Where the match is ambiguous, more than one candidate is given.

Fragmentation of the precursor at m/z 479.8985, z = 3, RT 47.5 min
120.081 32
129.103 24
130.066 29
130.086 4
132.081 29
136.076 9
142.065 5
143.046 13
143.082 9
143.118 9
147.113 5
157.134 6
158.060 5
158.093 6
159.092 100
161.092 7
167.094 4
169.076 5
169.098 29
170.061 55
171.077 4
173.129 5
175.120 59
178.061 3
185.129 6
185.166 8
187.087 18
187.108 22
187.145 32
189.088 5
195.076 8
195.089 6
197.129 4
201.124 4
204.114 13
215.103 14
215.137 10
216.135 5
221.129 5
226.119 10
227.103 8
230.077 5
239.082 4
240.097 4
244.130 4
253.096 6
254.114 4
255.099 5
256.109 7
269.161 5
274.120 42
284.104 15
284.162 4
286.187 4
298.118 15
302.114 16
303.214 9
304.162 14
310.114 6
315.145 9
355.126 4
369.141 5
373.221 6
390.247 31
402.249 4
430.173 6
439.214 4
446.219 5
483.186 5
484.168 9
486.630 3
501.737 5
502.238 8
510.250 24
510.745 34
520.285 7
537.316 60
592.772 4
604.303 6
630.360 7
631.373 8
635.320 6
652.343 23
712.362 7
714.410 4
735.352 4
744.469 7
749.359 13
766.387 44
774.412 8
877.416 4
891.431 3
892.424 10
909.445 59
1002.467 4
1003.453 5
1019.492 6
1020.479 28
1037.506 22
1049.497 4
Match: VDWQE(+14.02)NDFSKR
Est. probability: 0.90
Modified residues: methylation on E5; Monoisotopic mass: 1436.6684 Da; Matched intensity: 54%; Bonds covered: 9 of 10; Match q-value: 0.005; Measured neutral mass: 1436.674 Da
Matched peaks:
120.081 → imm F
158.093 → y1-NH3
159.092 → imm W
175.120 → y1
187.108 → a2
215.103 → b2
216.135 → SK internal
230.077 → ND internal
269.161 → y4++
274.120 → DW-CO internal
286.187 → y2-NH3
302.114 → DW internal
303.214 → y2
315.145 → WQ internal
373.221 → y3-NH3
390.247 → y3
430.173 → DWQ internal
446.219 → y7-H2O++
510.250 → y8-H2O++
510.745 → y8-NH3++
520.285 → y4-NH3
537.316 → y4
635.320 → y5-NH3
652.343 → y5
749.359 → y6-NH3
766.387 → y6
891.431 → y7-H2O
892.424 → y7-NH3
909.445 → y7
1019.492 → y8-H2O
1020.479 → y8-NH3
1037.506 → y8

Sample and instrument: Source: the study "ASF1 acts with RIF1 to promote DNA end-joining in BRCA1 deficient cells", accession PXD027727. organism=Homo sapiens. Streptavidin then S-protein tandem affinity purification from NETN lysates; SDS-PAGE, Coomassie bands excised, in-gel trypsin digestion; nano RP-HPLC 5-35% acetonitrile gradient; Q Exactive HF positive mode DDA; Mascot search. Recorded for this sample: strain: HEK293T; material: cells; genotype: SFB tag knock-in at endogenous RIF1 N-terminus; treatment: bait: SFB-RIF1; extract: soluble fraction, tandem affinity purification. Digested with trypsin. MS2 spectra: HCD, acquired on Q Exactive HF.